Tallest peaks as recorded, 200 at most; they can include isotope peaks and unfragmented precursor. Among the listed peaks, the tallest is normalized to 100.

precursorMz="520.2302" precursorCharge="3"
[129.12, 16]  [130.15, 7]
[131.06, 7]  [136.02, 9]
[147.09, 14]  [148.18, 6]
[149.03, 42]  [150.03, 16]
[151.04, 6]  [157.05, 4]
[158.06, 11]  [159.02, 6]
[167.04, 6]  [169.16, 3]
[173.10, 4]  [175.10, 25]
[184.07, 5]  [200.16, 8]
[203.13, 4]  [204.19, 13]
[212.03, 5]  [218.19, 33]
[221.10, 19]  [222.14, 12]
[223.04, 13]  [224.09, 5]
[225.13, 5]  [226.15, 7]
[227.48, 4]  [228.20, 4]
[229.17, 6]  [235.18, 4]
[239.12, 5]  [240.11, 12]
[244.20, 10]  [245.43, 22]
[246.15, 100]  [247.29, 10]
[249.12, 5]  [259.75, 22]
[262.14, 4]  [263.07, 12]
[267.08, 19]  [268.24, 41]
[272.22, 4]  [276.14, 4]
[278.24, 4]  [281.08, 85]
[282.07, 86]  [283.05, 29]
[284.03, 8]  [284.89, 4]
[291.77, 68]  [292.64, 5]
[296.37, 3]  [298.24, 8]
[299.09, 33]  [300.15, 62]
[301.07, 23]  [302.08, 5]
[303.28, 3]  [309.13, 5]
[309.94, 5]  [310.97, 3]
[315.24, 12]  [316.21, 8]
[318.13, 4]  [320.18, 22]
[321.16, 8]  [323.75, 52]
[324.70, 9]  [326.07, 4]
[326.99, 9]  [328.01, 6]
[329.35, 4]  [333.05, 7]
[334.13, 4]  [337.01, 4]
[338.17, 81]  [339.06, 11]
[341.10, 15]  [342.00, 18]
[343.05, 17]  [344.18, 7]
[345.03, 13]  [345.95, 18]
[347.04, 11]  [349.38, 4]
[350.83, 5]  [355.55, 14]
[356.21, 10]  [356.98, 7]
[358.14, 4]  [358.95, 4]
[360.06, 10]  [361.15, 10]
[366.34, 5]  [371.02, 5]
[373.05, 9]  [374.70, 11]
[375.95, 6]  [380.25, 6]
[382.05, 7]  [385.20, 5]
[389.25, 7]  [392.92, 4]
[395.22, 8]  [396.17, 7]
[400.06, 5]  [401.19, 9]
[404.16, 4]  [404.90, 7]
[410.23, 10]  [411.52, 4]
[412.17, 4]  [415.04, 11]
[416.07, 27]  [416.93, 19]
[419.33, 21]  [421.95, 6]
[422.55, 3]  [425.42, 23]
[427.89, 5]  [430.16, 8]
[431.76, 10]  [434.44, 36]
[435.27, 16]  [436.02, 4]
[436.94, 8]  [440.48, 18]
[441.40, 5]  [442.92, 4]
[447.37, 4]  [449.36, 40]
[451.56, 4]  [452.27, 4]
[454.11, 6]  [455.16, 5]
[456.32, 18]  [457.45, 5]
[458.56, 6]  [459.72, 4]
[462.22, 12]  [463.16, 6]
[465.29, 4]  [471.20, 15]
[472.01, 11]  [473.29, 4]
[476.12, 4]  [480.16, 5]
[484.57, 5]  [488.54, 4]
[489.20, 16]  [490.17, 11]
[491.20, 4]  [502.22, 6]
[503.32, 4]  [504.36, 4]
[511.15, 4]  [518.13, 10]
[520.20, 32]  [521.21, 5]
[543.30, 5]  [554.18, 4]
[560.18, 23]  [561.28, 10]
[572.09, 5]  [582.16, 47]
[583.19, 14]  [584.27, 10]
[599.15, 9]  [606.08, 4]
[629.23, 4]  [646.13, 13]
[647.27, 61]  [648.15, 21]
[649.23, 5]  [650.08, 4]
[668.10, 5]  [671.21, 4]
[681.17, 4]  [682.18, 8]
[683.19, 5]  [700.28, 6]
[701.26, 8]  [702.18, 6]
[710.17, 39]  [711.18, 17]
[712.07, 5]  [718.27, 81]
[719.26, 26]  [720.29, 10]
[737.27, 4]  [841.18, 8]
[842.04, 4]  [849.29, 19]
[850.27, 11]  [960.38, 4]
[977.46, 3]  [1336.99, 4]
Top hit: HEAPM[Oxidation]QMASAQDAR (prob. 0.99)
PTMs: oxidation on M5
Monoisotopic mass: 1557.6664 Da
Bonds covered: 12 of 13
Source protein: Ras-related protein Rab-3C (Rab3c, P62823)
Location: 3-16
Residues the ladder does not order: H1-E2
Interpreted peaks:
158.06 y1-NH3
175.10 y1
218.19 b4 2+
246.15 y2
267.08 b2
291.77 b5 2+
338.17 b3
355.55 b6 2+
361.15 y3
425.42 y8 2+
471.20 y4-H2O
489.20 y4
560.18 y5
561.28 y5 iso1
582.16 b5
583.19 b5 iso1
629.23 y6-H2O
647.27 y6
648.15 y6 iso1
710.17 b6
718.27 y7
719.26 y7 iso1
841.18 b7
842.04 b7 iso1
849.29 y8
850.27 y8 iso1
977.46 y9

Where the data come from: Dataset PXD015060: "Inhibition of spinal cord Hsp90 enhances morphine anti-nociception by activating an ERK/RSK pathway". The origin of the sample is Mus musculus. Experimental condition: material: spinal cord lysate; extract: SDS-PAGE gel slice, in-gel trypsin digest. Instrument for these spectra: Orbitrap Fusion Lumos. Fragment masses are of low resolution, good to about 0.5 m/z.